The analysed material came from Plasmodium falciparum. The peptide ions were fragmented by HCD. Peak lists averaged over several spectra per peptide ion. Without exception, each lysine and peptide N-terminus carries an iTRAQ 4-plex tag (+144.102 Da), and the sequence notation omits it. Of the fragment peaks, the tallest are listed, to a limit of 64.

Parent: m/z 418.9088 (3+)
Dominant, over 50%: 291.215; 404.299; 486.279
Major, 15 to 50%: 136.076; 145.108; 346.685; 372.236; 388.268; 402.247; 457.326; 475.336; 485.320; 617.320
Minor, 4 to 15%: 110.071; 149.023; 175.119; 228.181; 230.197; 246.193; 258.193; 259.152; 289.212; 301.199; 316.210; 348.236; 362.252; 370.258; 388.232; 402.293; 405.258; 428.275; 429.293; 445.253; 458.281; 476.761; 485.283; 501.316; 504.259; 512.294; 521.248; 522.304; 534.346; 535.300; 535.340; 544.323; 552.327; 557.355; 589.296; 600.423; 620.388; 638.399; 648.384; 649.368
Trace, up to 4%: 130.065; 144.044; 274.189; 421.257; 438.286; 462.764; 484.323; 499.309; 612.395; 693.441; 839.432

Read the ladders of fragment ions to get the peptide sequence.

With a charge of 3+, the precursor at m/z 418.9088 amounts to 1253.705 Da as a neutral molecule.

y ladder as read from the C-terminus, with water plus a proton (19.018) as the base:
y1 291.215: +272.197 = K(+144.10)
y2 404.299: +113.084 = L/I
y3 475.336: +71.037 = A
y4 638.399: +163.063 = Y
The whole peptide (MH+) lies 616.31 above the last y ion, matching a stretch that the mass alone does not identify

b series, read from the N-terminus, starting from a proton (1.007):
b1 259.152: +258.145 = N with the terminal +144.10
b2 372.236: +113.084 = L/I
b3 486.279: +114.043 = N
b4 617.320: +131.041 = M

NINMYALK is the matched peptide, and its calculated mass is 1253.705 Da. The ladders do not distinguish L from I.

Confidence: 99%
Matched peaks: 136.08 imm(Y) | 145.11 cleaved tag | 259.15 b1 | 274.19 y1-NH3 | 291.22 y1 | 372.24 b2 | 404.30 y2 | 457.33 y3-H2O | 458.28 a3 | 475.34 y3 | 486.28 b3 | 617.32 b4 | 620.39 y4-H2O | 638.40 y4